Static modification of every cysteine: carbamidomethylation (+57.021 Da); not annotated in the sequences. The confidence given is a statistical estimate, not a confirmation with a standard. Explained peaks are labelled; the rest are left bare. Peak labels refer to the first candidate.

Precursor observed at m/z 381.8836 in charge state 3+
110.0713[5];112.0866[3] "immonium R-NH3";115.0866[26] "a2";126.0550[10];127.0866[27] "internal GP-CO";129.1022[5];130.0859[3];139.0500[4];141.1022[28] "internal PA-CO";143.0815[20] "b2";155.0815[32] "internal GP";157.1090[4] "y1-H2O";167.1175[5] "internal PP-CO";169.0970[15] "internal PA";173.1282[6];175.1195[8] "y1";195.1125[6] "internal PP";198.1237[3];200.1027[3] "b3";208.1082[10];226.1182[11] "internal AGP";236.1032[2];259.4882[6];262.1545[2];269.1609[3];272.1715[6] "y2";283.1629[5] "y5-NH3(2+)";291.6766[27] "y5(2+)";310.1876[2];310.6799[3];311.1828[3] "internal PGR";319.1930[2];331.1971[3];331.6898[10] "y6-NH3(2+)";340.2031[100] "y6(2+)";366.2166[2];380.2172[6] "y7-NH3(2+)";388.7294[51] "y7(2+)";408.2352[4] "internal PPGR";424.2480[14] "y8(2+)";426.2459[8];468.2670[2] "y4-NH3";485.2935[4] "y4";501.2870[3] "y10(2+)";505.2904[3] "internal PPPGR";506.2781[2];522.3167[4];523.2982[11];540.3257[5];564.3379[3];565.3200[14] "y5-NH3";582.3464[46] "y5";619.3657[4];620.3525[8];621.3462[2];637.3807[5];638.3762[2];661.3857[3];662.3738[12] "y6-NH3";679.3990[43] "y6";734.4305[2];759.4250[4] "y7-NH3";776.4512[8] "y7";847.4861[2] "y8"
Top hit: AAGPAPPPGRPR
Confidence: secure, 99%
Other possibilities: n/a
Formula: C50H82N18O13
Calculated mass: 1142.6309 Da
Error: -1.7 ppm
Share of listed intensity explained: 81%
Bonds covered: 9 of 11
Precursor neutral mass: 1142.629 Da
Residues whose order the peaks leave open: G9-R10

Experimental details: MS/MS fragmentation: HCD. Sample: chemically synthesised peptides.